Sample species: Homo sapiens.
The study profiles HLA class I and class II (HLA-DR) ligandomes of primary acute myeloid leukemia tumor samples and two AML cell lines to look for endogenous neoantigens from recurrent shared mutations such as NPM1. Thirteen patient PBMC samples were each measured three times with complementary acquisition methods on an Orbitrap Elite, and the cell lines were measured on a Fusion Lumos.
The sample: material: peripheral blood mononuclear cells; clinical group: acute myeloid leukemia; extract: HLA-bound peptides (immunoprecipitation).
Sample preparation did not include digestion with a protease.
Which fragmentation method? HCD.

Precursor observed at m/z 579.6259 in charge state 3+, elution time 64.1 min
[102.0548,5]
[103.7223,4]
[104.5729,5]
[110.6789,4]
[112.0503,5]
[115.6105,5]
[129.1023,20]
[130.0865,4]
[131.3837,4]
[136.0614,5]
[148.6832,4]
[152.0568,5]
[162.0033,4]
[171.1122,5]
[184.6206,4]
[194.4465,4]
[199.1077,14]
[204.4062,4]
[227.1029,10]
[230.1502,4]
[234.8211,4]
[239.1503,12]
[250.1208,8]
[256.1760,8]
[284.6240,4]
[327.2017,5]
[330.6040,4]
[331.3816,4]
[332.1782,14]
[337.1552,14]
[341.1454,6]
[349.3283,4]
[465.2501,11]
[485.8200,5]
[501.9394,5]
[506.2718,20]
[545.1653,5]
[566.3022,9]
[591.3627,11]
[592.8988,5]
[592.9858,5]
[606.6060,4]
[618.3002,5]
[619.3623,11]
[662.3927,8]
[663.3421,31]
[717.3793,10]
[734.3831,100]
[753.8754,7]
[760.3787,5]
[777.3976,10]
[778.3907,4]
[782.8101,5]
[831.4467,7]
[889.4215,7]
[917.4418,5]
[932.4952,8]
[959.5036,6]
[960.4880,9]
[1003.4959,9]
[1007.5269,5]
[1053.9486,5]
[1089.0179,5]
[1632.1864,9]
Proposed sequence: VRYSLDPENPTKSCK
Assignment confidence: 99%
Runners-up: none found
Calculated monoisotopic mass: 1735.8563 Da; Precursor error: -0.3 ppm; Intensity explained: 66%; Backbone bonds with an ion: 11 of 14; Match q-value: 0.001; Neutral mass: 1735.856 Da
Assigned peaks:
  102.0548 imm(E)
  129.1023 y(1)-H2O
  130.0865 y(1)-NH3
  171.1122 internal-PT-CO
  199.1077 internal-PT
  227.1029 internal-PE
  230.1502 internal-TK
  239.1503 b(2)-NH3
  250.1208 y(2)
  256.1760 b(2)
  327.2017 internal-PTK
  332.1782 y(6)^2+
  337.1552 y(3)
  341.1454 internal-PEN
  465.2501 y(4)
  506.2718 b(4)
  566.3022 y(5)
  591.3627 a(5)
  619.3623 b(5)
  663.3421 y(6)
  734.3831 b(6)
  760.3787 y(7)-NH3
  777.3976 y(7)
  831.4467 b(7)
  889.4215 y(8)-NH3
  960.4880 b(8)
  1003.4959 y(9)